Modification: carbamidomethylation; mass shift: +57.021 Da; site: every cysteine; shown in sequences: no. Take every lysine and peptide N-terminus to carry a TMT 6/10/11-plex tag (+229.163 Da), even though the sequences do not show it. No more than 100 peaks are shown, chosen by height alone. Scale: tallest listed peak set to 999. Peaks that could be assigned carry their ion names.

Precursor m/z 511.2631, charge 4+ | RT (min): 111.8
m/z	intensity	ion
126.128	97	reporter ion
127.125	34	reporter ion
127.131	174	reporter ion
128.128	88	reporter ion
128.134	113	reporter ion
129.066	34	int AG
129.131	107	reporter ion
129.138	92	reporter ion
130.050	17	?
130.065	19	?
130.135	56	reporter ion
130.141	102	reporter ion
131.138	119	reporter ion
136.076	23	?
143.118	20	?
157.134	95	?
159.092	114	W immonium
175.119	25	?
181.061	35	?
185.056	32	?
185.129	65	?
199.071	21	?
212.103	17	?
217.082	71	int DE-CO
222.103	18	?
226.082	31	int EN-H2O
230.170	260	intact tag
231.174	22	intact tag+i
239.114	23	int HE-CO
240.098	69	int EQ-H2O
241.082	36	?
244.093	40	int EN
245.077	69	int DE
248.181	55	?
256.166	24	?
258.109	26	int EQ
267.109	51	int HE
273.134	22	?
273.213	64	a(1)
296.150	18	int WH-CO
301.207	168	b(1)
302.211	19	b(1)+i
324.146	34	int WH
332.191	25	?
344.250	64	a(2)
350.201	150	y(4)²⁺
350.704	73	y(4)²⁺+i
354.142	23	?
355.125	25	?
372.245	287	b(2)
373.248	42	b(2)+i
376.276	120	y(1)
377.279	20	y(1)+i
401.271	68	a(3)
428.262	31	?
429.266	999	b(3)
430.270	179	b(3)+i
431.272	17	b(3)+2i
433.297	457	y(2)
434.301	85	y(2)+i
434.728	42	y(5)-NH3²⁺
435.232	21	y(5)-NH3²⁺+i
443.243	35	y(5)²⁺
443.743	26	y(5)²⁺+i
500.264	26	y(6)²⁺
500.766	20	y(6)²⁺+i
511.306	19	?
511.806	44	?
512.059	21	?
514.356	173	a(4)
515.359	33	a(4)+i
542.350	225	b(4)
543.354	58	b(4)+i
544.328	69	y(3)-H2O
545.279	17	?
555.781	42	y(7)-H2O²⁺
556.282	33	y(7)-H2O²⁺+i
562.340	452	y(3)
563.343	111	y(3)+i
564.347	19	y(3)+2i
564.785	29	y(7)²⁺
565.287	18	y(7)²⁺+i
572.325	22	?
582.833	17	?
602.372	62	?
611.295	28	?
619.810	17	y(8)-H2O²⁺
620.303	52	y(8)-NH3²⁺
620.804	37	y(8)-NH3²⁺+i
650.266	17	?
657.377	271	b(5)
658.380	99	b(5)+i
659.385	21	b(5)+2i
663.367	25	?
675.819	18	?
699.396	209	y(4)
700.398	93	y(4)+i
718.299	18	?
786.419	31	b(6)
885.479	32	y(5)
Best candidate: AAGIDEQENWHEGK, very strong
Mods: only the fixed ones
Formula: C83[13C]8H138N22[15N]2O29
Calculated mass: 2041.0271 Da
Precursor error: -1.8 ppm
Cleavages seen: 13 of 13
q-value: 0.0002
Precursor neutral mass: 2041.023 Da

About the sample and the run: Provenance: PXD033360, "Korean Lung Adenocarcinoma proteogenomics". The sample is from Homo sapiens. Proteolytic enzyme: trypsin. Measured on Q Exactive (HCD).